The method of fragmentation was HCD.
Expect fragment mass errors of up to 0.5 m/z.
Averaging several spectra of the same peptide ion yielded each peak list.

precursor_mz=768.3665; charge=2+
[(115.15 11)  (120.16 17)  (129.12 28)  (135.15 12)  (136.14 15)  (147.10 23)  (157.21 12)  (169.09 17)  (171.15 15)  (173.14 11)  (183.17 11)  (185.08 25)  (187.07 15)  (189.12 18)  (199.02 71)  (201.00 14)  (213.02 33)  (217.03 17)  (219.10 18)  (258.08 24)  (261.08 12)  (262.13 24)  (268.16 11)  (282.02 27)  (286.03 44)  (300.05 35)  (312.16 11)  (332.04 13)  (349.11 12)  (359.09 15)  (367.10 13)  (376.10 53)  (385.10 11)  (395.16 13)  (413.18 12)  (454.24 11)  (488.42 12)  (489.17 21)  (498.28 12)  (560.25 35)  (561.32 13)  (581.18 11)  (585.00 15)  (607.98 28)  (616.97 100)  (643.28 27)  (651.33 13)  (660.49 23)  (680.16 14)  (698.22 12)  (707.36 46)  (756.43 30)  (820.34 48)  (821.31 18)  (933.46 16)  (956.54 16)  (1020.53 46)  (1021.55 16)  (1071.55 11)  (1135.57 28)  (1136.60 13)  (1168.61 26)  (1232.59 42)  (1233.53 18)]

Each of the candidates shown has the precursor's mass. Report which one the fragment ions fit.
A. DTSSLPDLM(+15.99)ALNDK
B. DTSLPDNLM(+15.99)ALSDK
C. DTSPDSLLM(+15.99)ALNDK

C. Matching the b and y ions to the spectrum gives 11 for A, 10 for B and 14 for C.

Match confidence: 99%
Matched peaks: 129.12 = y_1-H2O, 147.10 = y_1, 189.12 = a_2, 199.02 = b_2-H2O, 217.03 = b_2, 262.13 = y_2, 286.03 = b_3-H2O, 359.09 = y_3-NH3, 376.10 = y_3, 489.17 = y_4, 560.25 = y_5, 561.32 = y_5 iso1, 616.97 = y_11++, 660.49 = y_12++, 698.22 = b_7-H2O, 707.36 = y_6, 820.34 = y_7, 821.31 = y_7 iso1, 933.46 = y_8, 1020.53 = y_9, 1021.55 = y_9 iso1, 1135.57 = y_10, 1136.60 = y_10 iso1, 1232.59 = y_11, 1233.53 = y_11 iso1